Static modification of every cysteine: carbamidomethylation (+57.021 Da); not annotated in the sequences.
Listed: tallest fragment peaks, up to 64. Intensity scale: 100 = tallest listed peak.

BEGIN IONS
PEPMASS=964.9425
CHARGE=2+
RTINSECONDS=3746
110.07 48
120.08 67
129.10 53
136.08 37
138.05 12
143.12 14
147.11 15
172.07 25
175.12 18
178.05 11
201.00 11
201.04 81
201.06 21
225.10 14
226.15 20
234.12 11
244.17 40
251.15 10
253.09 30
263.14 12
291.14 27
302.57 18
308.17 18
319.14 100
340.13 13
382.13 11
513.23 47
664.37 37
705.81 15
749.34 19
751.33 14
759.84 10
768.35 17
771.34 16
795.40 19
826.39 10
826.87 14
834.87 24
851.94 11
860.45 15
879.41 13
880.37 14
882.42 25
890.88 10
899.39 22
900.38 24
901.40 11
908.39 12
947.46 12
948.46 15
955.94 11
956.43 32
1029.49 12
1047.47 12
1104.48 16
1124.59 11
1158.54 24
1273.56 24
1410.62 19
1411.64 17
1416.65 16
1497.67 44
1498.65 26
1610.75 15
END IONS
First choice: NGFISHDEFSGPKHDEL (prob. 99%)
Modifications: none | Formula: C85H121N23O29 | Cleavages seen: 12 of 16 | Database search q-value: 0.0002 | Source protein: peptidylprolyl isomerase (GEV33_013097, A0A8J6L2Y3) | Observed mass: 1927.870 Da | Order not shown by the fragments: N1-G2, G11-K13, H14-D15
Marked peaks: b3 at 319.14 | F immonium at 120.08 | H immonium at 110.07 | y4 at 513.23 | y13 at 1497.67 | precursor-NH3(2+) at 956.43 | int HD at 253.09 | a3 at 291.14 | y8 at 882.42 | b2 at 172.07 | y11 at 1273.56 | b15(2+) at 834.87 | y10 at 1158.54 | b8 at 900.38 | b16(2+) at 899.39 | int PK at 226.15 | y7 at 795.40 | y12 at 1410.62 | y13(2+) at 749.34 | b14-H2O(2+) at 768.35 | b7 at 771.34 | b13 at 1416.65 | y12(2+) at 705.81 | y14 at 1610.75 | int SH at 225.10 | int SHD at 340.13 | y15(2+) at 879.41 | y9 at 1029.49 | int HDE at 382.13 | precursor-H2O(2+) at 955.94 | b16-NH3(2+) at 890.88

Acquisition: Derived from Tenebrio molitor. Gonad proteins digested to peptides; EASY-nLC 1200 with C18 trap and 15 cm analytical column, 120-min gradient, Q Exactive HF, data-dependent acquisition. Sample details: material: ovary; time: 1 days post-eclosion. Proteins were proteolysed with trypsin. Fragmentation was carried out by HCD, with Q Exactive HF as the instrument.